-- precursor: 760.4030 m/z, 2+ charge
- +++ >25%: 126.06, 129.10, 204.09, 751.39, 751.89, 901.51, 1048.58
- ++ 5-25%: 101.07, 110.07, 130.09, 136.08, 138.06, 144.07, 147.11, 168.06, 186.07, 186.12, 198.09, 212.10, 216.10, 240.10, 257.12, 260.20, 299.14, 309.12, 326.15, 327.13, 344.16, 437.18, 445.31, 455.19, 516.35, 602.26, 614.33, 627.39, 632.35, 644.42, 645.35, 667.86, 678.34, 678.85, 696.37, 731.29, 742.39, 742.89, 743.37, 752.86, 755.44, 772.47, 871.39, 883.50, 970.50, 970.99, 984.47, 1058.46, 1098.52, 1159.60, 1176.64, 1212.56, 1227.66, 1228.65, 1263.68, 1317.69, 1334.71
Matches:
1) QGASQFEQQAGKLK (probable, 90%)
Modified residues: none
Theoretical neutral mass: 1518.7791 Da
Error: +8.1 ppm
Backbone bonds with an ion: 11 of 13
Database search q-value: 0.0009
Source protein: Vesicle-associated membrane protein 2 (LOC103508917, A0A3Q0IXP7)
Position in protein: 73-86
Taxon: Diaphorina citri
Measured neutral mass: 1518.791 Da
Annotation: 147.11 -> y1, 260.20 -> y2, 445.31 -> y4, 516.35 -> y5, 772.47 -> y7, 901.51 -> y8, 1048.58 -> y9, 1176.64 -> y10, 1263.68 -> y11, 632.35 -> y11 2+, 1334.71 -> y12, 667.86 -> y12 2+, 696.37 -> y13 2+, 257.12 -> b3, 344.16 -> b4, 129.10 -> y1-H2O, 130.09 -> y1-NH3, 627.39 -> y6-NH3, 755.44 -> y7-NH3, 883.50 -> y8-H2O, 1159.60 -> y10-NH3, 1317.69 -> y12-NH3, 240.10 -> b3-NH3, 326.15 -> b4-H2O, 327.13 -> b4-NH3, 455.19 -> b5-NH3, 602.26 -> b6-NH3, 731.29 -> b7-NH3, 1058.46 -> b10-NH3, 678.34 -> b13-H2O 2+, 101.07 -> a1, 751.39 -> precursor-H2O 2+, 751.89 -> precursor-NH3 2+, 186.12 -> internal-GK, 198.09 -> internal-SQ-H2O, 216.10 -> internal-SQ, 678.85 -> b13-H2O 2+ iso1

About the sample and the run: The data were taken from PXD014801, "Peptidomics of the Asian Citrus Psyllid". The sample was taken from Diaphorina citri. Enzyme: none (no digestion step). MS used: Orbitrap Fusion Lumos.